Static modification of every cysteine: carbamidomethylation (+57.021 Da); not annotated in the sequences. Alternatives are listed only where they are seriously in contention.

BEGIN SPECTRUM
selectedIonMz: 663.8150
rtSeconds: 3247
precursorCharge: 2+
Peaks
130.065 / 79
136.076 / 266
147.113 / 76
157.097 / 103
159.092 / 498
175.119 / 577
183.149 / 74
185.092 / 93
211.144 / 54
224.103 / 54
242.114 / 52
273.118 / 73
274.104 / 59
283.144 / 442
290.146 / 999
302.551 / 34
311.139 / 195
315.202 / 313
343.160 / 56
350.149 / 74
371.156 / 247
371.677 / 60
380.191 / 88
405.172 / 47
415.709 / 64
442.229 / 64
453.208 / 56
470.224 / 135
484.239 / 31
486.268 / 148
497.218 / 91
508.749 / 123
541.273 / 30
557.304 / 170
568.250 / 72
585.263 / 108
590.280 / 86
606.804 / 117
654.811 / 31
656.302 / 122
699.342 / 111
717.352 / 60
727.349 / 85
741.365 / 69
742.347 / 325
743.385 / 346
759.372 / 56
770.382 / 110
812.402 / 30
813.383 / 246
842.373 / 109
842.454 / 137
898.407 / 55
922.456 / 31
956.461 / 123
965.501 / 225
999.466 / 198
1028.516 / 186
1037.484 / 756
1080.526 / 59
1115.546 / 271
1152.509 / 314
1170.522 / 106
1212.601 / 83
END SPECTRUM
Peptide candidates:
  FYWAPTRDDR: 99%
Chemical formula: C61H83N17O17; Theoretical neutral mass: 1325.6153 Da; Mass error: +0.1 ppm; Intensity explained: 58%; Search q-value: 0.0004; Stretches of unproven order: P5-R7
Identified fragments: y1 (175.119) | y2 (290.146) | y3 (405.172) | y6 (759.372) | y6^2 (380.191) | y7^2 (415.709) | y8^2 (508.749) | y9^2 (590.280) | b2 (311.139) | b3 (497.218) | b4 (568.250) | b7 (922.456) | b8 (1037.484) | b9 (1152.509) | y2-NH3 (273.118) | y6-H2O (741.365) | y6-NH3 (742.347) | y6-NH3^2 (371.677) | y7-H2O (812.402) | y7-NH3 (813.383) | y8-NH3 (999.466) | a2 (283.144) | prec-H2O^2 (654.811) | YW internal (350.149) | PTRDD internal (585.263) | Y immonium (136.076) | W immonium (159.092)
Likely co-fragmented peptide: IPSGEVWAGNPAK/2 at m/z 663.35, with y1 (147.113) | b2 (211.144) | y3 (315.202) | b5 (484.239) | y5 (486.268) | y6 (557.304) | y7 (743.385) | y8 (842.454) | y10 (1028.516) | y11 (1115.546) | y12 (1212.601)

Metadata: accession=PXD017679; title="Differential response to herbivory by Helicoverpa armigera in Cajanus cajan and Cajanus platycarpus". Organism: Cajanus cajan. Conditions of this sample: material: leaf. Proteolysis was carried out with trypsin. The mass spectrometer used for acquisition was Q Exactive HF.